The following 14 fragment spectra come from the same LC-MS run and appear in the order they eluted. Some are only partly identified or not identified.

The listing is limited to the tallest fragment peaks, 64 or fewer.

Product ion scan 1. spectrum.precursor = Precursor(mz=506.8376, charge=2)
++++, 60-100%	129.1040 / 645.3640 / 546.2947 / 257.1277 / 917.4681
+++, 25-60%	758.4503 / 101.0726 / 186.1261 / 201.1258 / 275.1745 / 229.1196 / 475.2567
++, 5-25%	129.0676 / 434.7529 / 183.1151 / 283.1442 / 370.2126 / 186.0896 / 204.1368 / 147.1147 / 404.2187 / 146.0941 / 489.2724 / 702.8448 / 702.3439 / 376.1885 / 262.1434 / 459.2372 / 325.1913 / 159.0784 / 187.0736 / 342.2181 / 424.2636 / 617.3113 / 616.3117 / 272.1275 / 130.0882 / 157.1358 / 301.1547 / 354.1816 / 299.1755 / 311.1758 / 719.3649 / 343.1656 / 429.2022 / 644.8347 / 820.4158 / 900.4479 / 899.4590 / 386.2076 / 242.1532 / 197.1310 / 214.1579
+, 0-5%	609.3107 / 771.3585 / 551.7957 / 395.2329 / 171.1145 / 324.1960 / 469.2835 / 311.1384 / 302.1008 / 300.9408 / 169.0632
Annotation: 147.11 (y1), 275.17 (y2), 129.10 (y1-H2O), 130.09 (y1-NH3), 386.21 (y4-NH3), 229.12 (y5-NH3^2), 183.12 (b2-NH3)
Suggested sequence: KAIIIAGAQK
Probability correct: 0.60
Lower-ranked matches: other, 0.40

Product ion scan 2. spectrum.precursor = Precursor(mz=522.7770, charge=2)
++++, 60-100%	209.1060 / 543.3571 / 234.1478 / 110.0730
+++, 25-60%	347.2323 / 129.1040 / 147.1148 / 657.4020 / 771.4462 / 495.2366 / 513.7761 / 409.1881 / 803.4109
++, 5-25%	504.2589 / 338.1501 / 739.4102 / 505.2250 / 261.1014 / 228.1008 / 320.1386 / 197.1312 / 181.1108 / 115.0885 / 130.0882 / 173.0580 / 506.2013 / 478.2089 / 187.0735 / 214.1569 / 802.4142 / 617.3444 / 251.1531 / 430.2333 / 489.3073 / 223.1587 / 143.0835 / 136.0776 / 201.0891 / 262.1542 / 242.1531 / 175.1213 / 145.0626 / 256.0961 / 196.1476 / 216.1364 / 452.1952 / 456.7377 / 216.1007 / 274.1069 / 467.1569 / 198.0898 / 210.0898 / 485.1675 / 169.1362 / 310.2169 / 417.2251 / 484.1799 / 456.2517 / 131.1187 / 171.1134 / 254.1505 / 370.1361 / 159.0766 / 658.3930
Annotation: 147.11 (y1), 234.15 (y2), 347.23 (y3), 543.36 (y5), 657.40 (y6), 771.45 (y7), 173.06 (b2), 274.11 (b3), 129.10 (y1-H2O), 130.09 (y1-NH3), 216.14 (y2-H2O), 256.10 (b3-H2O), 370.14 (b4-H2O), 484.18 (b5-H2O), 485.17 (b5-NH3), 145.06 (a2), 513.78 (precursor-H2O^2), 310.22 (PVL internal)
Suggested sequence: DGTNNPVLSK
Probability correct: 0.99
Calculated monoisotopic mass: 1043.5247 Da; Residues whose order the peaks leave open: D1-G2, P6-V7

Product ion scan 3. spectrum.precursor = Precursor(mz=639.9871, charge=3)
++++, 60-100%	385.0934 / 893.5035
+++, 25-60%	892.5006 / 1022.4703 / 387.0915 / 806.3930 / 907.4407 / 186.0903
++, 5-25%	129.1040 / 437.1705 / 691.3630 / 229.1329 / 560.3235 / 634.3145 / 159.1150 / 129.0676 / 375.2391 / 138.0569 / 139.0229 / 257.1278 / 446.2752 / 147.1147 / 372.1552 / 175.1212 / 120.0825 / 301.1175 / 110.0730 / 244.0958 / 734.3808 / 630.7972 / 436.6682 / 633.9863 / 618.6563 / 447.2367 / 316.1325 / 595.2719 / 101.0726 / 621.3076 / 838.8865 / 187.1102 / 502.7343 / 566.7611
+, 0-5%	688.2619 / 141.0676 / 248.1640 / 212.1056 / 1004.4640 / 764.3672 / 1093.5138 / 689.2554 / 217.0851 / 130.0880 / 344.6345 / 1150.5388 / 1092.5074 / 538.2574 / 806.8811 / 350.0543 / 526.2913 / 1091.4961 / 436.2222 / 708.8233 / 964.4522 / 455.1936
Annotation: 147.11 (y1), 248.16 (y2), 734.38 (y7), 436.22 (y8^2), 708.82 (y13^2), 838.89 (y15^2), 129.10 (y1-H2O), 130.09 (y1-NH3), 806.88 (y15-CH4SO^2), 618.66 (precursor-CH4SO^3), 633.99 (precursor-H2O^3), 634.31 (precursor-NH3^3), 110.07 (imm H)
Suggested sequence: KLLM(ox)LSDDDHSNSPTTK
Probability correct: 0.90
Calculated monoisotopic mass: 1916.9150 Da; Residues whose order the peaks leave open: K1-L2, L3-M4, L5-D9, S11-T15
Looks chimeric with: AGGADTDMNASLR, charge 2, m/z 639.80; its peaks: 129.07 (b2), 175.12 (y1), 186.09 (b3), 257.13 (b4), 372.16 (b5), 375.24 (y3), 446.28 (y4), 560.32 (y5), 691.36 (y6), 806.39 (y7), 907.44 (y8), 1022.47 (y9), 1093.51 (y10), 1150.54 (y11)

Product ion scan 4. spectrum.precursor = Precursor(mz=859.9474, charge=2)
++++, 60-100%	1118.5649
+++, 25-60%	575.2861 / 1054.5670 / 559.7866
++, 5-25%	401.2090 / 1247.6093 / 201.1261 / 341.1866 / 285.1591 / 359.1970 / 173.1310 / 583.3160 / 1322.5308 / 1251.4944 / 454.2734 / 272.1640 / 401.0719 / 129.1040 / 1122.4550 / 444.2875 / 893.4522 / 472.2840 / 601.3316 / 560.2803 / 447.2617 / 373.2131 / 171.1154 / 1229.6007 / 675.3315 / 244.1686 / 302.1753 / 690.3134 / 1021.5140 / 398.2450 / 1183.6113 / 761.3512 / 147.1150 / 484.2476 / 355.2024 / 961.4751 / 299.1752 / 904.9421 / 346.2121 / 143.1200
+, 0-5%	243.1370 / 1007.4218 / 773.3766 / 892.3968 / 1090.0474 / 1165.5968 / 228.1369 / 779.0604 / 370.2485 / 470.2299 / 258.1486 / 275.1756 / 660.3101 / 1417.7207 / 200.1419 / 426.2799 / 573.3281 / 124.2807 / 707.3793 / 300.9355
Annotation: 147.12 (y1), 275.18 (y2), 346.21 (y3), 447.26 (y4), 707.38 (y6), 893.45 (y8), 1021.51 (y10), 1118.56 (y11), 559.79 (y11^2), 1247.61 (y12), 1417.72 (y14), 201.13 (b2), 302.18 (b3), 359.20 (b4), 472.28 (b5), 601.33 (b6), 129.10 (y1-H2O), 258.15 (y2-NH3), 1054.57 (y11-CH4SO), 1183.61 (y12-CH4SO), 1229.60 (y12-H2O), 341.19 (b4-H2O), 454.27 (b5-H2O), 583.32 (b6-H2O), 173.13 (a2), 444.29 (a5), 573.33 (a6), 143.12 (GI-CO internal), 171.12 (GI internal), 243.14 (IE internal), 272.16 (TGI internal), 401.21 (TGIE internal)
Suggested sequence: TVTGIEPGAGEM(ox)ITAQK
Probability correct: 0.99
Calculated monoisotopic mass: 1717.8557 Da; Residues whose order the peaks leave open: T1-V2, G8-A9, G10-E11, M12-I13

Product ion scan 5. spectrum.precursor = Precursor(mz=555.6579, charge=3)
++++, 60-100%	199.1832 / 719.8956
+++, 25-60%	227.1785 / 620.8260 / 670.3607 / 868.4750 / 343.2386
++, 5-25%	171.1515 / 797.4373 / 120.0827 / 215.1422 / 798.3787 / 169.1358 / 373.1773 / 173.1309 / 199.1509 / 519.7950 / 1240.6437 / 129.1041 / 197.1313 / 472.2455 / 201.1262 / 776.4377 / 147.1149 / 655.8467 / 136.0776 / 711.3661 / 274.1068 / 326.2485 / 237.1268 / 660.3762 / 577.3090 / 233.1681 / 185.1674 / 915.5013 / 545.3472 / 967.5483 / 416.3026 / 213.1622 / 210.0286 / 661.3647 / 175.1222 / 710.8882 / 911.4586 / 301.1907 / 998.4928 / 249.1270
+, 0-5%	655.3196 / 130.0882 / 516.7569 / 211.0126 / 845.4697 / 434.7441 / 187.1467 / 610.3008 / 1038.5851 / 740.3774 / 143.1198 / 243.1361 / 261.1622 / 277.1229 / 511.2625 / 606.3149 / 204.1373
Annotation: 147.11 (y1), 416.30 (y3), 545.35 (y4), 660.38 (y5), 797.44 (y6), 868.48 (y7), 434.74 (y7^2), 967.55 (y8), 1038.59 (y9), 519.80 (y9^2), 577.31 (y10^2), 1240.64 (y11), 620.83 (y11^2), 670.36 (y12^2), 719.90 (y13^2), 776.44 (y14^2), 227.18 (b2), 326.25 (b3), 129.10 (y1-H2O), 130.09 (y1-NH3), 710.89 (y13-H2O^2), 199.18 (a2), 185.17 (IV-CO internal), 213.16 (IV internal), 215.14 (EL-CO internal), 243.14 (EL internal), 274.11 (SDA internal), 373.18 (VSDA internal)
Suggested sequence: IIVVSDAVAHDELRK
Probability correct: 0.99
Calculated monoisotopic mass: 1663.9257 Da; Residues whose order the peaks leave open: L13-R14

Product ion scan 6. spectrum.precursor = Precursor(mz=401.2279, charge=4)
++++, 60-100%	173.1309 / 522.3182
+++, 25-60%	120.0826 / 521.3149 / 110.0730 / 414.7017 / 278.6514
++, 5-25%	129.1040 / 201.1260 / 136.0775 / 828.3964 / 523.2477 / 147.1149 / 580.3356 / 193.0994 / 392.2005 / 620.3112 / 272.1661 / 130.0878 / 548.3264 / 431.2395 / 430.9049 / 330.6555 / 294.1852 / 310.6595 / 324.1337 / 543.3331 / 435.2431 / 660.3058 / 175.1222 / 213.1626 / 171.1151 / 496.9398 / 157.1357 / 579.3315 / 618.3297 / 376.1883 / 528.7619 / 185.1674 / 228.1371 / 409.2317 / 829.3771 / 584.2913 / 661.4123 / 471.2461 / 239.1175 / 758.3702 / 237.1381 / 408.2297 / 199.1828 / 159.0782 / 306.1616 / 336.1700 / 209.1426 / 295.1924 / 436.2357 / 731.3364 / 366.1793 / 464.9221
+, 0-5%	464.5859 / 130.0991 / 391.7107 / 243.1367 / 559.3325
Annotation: 147.11 (y1), 392.20 (y4), 523.25 (y5), 660.31 (y6), 330.66 (y6^2), 731.34 (y7), 366.18 (y7^2), 828.40 (y8), 414.70 (y8^2), 471.25 (y9^2), 430.90 (y12^3), 464.59 (y13^3), 496.94 (y14^3), 548.33 (b5), 661.41 (b6), 129.10 (y1-H2O), 130.09 (y1-NH3), 294.19 (b3-H2O), 306.16 (PAH internal), 336.17 (PTH internal), 435.24 (PTHV internal), 110.07 (imm H), 431.24 (y12^3 13C), 464.92 (y13^3 13C)
Suggested sequence: LPTHVLLPAHMGGMK
Probability correct: 0.99
Calculated monoisotopic mass: 1600.8582 Da; Residues whose order the peaks leave open: H4-V5, G12-M14

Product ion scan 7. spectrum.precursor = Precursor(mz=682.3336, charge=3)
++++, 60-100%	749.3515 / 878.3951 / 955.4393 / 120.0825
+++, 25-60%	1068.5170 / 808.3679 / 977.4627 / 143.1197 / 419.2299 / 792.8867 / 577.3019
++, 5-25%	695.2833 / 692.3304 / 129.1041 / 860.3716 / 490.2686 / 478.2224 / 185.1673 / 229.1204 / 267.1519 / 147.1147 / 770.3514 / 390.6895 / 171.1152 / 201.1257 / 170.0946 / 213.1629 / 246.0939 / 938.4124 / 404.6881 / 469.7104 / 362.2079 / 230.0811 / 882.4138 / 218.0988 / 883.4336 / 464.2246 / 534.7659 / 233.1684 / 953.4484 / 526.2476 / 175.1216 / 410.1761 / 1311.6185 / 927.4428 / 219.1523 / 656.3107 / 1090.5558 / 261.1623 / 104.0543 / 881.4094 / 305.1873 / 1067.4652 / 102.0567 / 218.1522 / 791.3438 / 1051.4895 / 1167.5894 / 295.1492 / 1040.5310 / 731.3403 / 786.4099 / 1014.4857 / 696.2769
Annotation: 147.11 (y1), 218.15 (y2), 305.19 (y3), 362.21 (y4), 419.23 (y5), 490.27 (y6), 577.30 (y7), 692.33 (y8), 749.35 (y9), 878.40 (y10), 977.46 (y11), 1090.56 (y12), 695.28 (b6), 808.37 (b7), 404.69 (b7^2), 955.44 (b8), 478.22 (b8^2), 1068.52 (b9), 534.77 (b9^2), 1167.59 (b10), 129.10 (y1-H2O), 201.13 (y2-NH3), 731.34 (y9-H2O), 791.34 (b7-NH3), 938.41 (b8-NH3), 469.71 (b8-NH3^2), 1051.49 (b9-NH3), 526.25 (b9-NH3^2), 927.44 (a8), 1040.53 (a9), 185.17 (LV-CO internal), 213.16 (LV internal), 229.12 (VE internal), 233.17 (LF-CO internal), 261.16 (LF internal), 102.06 (imm E), 120.08 (imm F)
Suggested sequence: NAEHNELFLVEGDSAGGSAK
Probability correct: 0.99
Calculated monoisotopic mass: 2043.9498 Da; Residues whose order the peaks leave open: N1-E6

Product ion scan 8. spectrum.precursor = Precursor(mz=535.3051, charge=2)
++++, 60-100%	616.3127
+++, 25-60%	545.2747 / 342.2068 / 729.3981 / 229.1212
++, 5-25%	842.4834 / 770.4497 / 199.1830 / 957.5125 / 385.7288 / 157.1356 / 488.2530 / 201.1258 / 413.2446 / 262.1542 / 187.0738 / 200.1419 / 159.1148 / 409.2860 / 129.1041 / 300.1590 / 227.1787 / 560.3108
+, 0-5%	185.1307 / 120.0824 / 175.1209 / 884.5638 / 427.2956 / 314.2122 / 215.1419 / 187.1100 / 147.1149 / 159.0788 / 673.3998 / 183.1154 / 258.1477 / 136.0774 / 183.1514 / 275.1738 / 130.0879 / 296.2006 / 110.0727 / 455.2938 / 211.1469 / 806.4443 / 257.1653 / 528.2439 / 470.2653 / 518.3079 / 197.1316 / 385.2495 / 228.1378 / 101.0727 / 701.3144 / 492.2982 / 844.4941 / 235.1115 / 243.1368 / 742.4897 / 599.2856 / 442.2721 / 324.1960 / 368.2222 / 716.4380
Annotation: 147.11 (y1), 560.31 (y5), 673.40 (y6), 770.45 (y7), 385.73 (y7^2), 442.27 (y8^2), 187.07 (b2), 300.16 (b3), 129.10 (y1-H2O), 130.09 (y1-NH3), 159.08 (a2)
Suggested sequence: GELPLGENLK
Probability correct: 0.90
Calculated monoisotopic mass: 1068.5815 Da; Residues whose order the peaks leave open: G1-E2, G6-L9
Looks chimeric with: IDLIAGPESR, charge 2, m/z 535.80; its peaks: 175.12 (y1), 229.12 (b2), 262.15 (y2), 342.21 (b3), 455.29 (b4), 488.25 (y4), 545.27 (y5), 616.31 (y6), 729.40 (y7), 842.48 (y8), 957.51 (y9)

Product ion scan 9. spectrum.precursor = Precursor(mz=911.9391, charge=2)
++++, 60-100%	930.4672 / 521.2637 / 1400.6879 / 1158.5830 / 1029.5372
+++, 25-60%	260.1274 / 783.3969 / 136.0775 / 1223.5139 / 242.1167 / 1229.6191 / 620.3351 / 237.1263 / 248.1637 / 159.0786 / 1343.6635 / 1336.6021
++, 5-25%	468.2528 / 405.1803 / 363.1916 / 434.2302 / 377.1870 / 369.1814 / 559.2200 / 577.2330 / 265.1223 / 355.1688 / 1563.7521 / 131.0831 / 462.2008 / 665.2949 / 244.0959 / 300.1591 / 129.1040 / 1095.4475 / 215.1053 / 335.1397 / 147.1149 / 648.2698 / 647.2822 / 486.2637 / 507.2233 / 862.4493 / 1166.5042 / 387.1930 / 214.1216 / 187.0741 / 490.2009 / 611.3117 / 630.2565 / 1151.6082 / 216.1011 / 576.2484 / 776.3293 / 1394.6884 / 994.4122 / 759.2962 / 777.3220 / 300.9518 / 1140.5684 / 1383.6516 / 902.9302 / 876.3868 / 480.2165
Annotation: 147.11 (y1), 248.16 (y2), 363.19 (y3), 434.23 (y4), 521.26 (y5), 620.34 (y6), 783.40 (y7), 930.47 (y8), 1029.54 (y9), 1158.58 (y10), 1229.62 (y11), 1343.66 (y12), 1400.69 (y13), 1563.75 (y14), 159.08 (b2), 260.13 (b3), 480.22 (b5), 665.29 (b7), 129.10 (y1-H2O), 1140.57 (y10-H2O), 1383.65 (y13-NH3), 242.12 (b3-H2O), 405.18 (b4-H2O), 462.20 (b5-H2O), 576.25 (b6-H2O), 577.23 (b6-NH3), 647.28 (b7-H2O), 648.27 (b7-NH3), 776.33 (b8-H2O), 777.32 (b8-NH3), 876.39 (b9-NH3), 131.08 (a2), 902.93 (precursor-H2O^2), 187.07 (AD internal), 237.13 (TY-CO internal), 265.12 (TY internal), 300.16 (AEV internal), 335.14 (YGN internal), 136.08 (imm Y)
Suggested sequence: SATYGNAEVFYVSADTK
Probability correct: 0.99
Calculated monoisotopic mass: 1821.8421 Da; Residues whose order the peaks leave open: S1-A2

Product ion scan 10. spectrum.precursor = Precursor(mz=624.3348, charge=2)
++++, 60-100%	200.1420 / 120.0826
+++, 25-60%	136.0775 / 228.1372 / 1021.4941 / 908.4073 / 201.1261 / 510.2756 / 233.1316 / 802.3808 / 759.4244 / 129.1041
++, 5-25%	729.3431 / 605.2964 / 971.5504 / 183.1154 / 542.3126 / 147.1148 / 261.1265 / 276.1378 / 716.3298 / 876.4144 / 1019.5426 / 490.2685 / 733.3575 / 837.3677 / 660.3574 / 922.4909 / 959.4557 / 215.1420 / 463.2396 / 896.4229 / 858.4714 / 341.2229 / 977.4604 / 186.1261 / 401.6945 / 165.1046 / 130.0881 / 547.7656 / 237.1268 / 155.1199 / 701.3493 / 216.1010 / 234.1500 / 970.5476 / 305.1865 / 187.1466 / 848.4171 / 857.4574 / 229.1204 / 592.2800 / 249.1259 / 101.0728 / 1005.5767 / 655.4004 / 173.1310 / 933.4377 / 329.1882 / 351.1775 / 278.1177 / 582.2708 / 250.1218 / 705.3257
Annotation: 147.11 (y1), 660.36 (y6), 759.42 (y7), 922.49 (y8), 1019.54 (y9), 510.28 (y9^2), 229.12 (b2), 129.10 (y1-H2O), 130.09 (y1-NH3), 200.14 (y2-H2O), 201.13 (a2), 136.08 (imm Y)
Suggested sequence: EVPYVNAWAAK
Probability correct: 0.99
Calculated monoisotopic mass: 1246.6346 Da; Residues whose order the peaks leave open: E1-V2, N6-A10
Looks chimeric with: NIIANMEGQMK, charge 2, m/z 624.82; its peaks: 228.14 (b2), 341.22 (b3), 463.24 (y4), 592.28 (y5), 837.37 (y7), 908.41 (y8), 1021.49 (y9)

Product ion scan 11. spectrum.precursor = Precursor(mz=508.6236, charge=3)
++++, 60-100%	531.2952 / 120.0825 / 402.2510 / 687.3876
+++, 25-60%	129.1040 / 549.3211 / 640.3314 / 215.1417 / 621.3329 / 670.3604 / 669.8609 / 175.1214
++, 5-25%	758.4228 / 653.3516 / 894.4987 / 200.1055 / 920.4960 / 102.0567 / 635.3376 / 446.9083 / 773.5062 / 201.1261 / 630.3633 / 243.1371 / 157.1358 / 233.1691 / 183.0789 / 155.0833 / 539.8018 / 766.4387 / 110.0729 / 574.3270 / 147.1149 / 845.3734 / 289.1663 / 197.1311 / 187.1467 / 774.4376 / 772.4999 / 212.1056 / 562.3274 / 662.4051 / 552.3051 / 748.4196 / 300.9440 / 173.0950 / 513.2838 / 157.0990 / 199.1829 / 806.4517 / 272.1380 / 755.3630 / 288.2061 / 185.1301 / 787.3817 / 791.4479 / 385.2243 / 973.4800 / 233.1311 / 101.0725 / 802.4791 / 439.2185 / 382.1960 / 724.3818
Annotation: 175.12 (y1), 289.17 (y2), 402.25 (y3), 531.30 (y4), 630.36 (y5), 687.39 (y6), 758.42 (y7), 382.20 (b3), 439.22 (b4), 552.31 (b5), 653.35 (b6), 766.44 (b7), 894.50 (b9), 272.14 (y2-NH3), 385.22 (y3-NH3), 513.28 (y4-H2O), 670.36 (y6-NH3), 635.34 (b6-H2O), 102.06 (imm E), 110.07 (imm H)
Suggested sequence: LMHGLTLAGVELNR
Probability correct: 0.99
Calculated monoisotopic mass: 1522.8290 Da; Residues whose order the peaks leave open: L1-H3

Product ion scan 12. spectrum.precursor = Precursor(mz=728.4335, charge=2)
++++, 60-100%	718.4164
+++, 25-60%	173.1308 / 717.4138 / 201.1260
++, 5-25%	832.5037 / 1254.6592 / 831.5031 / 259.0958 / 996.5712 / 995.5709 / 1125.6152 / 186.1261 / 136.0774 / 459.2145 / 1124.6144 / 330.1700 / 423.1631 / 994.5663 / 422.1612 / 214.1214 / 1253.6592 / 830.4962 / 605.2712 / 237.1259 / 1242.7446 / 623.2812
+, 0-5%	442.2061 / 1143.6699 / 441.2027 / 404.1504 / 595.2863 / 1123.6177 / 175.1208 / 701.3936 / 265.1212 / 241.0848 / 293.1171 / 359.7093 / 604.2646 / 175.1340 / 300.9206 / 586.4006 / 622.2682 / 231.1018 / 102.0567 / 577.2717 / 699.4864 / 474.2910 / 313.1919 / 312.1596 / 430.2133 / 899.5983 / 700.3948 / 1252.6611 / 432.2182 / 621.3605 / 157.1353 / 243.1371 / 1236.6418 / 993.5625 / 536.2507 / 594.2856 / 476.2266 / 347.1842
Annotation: 586.40 (y6), 699.49 (y7), 899.60 (y9), 1143.67 (y11), 1242.74 (y12), 214.12 (b2), 313.19 (b3), 186.13 (a2), 102.06 (imm E)
Suggested sequence: NVVDESILGGVILK
Probability correct: 0.90
Calculated monoisotopic mass: 1454.8344 Da; Residues whose order the peaks leave open: N1-V2, D4-E5, S6-I7, G9-K14

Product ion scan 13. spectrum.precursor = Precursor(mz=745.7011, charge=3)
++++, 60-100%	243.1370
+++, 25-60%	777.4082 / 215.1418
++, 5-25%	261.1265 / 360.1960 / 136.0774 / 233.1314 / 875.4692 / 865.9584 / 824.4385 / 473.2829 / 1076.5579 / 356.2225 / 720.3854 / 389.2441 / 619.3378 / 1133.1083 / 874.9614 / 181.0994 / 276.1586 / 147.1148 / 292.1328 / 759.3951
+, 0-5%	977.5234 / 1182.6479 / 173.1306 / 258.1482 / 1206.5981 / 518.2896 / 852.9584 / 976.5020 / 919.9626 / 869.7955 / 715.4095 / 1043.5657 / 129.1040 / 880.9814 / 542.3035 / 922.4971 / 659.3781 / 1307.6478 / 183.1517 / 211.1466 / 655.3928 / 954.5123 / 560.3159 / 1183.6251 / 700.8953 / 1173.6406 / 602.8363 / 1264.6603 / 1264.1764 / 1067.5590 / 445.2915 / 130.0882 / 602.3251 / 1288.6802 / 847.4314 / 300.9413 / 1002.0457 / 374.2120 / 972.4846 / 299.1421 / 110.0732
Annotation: 147.11 (y1), 276.16 (y2), 389.24 (y3), 518.29 (y4), 847.43 (y15^2), 972.48 (y17^2), 292.13 (b2), 129.10 (y1-H2O), 130.09 (y1-NH3), 258.15 (y2-H2O), 919.96 (y16-H2O^2), 110.07 (imm H), 136.08 (imm Y)
Suggested sequence: YQSYTSFADFASHIVELEK
Probability correct: 0.90
Calculated monoisotopic mass: 2234.0532 Da; Residues whose order the peaks leave open: Y1-Q2, S3-Y4, T5-V15

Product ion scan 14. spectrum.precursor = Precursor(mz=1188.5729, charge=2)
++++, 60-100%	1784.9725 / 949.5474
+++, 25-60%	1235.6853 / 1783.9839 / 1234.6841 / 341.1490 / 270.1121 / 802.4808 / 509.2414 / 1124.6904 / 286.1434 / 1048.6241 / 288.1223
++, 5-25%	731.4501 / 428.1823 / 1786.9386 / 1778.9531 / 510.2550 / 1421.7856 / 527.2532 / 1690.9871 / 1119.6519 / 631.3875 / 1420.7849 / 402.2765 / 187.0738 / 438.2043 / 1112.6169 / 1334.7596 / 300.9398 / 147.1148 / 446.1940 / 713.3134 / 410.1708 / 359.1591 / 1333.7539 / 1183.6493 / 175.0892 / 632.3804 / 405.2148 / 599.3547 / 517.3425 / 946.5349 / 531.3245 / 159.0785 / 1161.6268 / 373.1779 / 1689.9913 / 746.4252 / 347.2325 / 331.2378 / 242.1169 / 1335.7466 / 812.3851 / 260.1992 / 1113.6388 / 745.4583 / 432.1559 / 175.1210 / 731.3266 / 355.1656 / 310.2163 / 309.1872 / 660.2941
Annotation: 147.11 (y1), 347.23 (y3), 517.34 (y5), 745.46 (y7), 949.55 (y9), 1112.62 (y10), 1183.65 (y11)
Suggested sequence: DNWM(ox)SAEETLAYGFIDGILSK
Probability correct: 0.85
Lower-ranked matches: other, 0.15
Calculated monoisotopic mass: 2375.0991 Da; Residues whose order the peaks leave open: D1-L10, G13-F14, I15-D16, G17-I18, L19-S20

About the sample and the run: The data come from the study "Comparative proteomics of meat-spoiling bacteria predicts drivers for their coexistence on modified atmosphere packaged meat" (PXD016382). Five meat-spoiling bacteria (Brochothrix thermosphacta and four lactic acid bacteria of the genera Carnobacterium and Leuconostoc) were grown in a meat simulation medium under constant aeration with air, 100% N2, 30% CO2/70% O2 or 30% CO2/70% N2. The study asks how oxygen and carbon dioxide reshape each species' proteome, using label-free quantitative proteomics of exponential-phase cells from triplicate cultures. For digestion, trypsin was used. Spectra were recorded on Q Exactive HF-X using HCD fragmentation.